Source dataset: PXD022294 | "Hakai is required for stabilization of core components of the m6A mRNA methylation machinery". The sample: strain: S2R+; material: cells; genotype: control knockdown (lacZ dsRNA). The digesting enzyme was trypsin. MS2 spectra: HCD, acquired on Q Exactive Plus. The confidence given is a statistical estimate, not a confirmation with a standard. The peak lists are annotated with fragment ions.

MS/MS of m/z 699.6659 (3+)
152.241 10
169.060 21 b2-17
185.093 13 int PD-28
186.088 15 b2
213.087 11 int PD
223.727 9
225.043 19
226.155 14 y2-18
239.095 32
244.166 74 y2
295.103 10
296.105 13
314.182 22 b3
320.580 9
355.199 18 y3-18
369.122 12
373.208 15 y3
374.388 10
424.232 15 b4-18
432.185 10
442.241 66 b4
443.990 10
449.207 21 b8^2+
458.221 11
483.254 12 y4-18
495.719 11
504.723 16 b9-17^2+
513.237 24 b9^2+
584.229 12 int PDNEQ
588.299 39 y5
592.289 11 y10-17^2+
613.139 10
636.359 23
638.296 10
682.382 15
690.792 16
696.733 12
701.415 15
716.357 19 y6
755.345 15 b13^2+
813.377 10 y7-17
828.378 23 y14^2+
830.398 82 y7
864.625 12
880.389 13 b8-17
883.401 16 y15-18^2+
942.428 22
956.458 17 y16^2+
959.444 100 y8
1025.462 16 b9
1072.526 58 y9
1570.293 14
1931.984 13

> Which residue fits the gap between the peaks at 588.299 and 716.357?
The peaks are 128.058 apart, matching glutamine (Q) with residue mass 128.059.

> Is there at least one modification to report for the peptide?
Modifications to report: none.

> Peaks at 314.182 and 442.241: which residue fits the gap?
A residue mass of 128.059, that of glutamine (Q), matches the observed gap of 128.059.

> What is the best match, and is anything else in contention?
GQKQPDNEQLENQSQEPK
Confidence: 99%

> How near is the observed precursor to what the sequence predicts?
Expected m/z 699.6663; deviation -0.6 ppm.

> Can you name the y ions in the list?
y2, y3, y5, y6, y7, y8, y9, y14 and y16.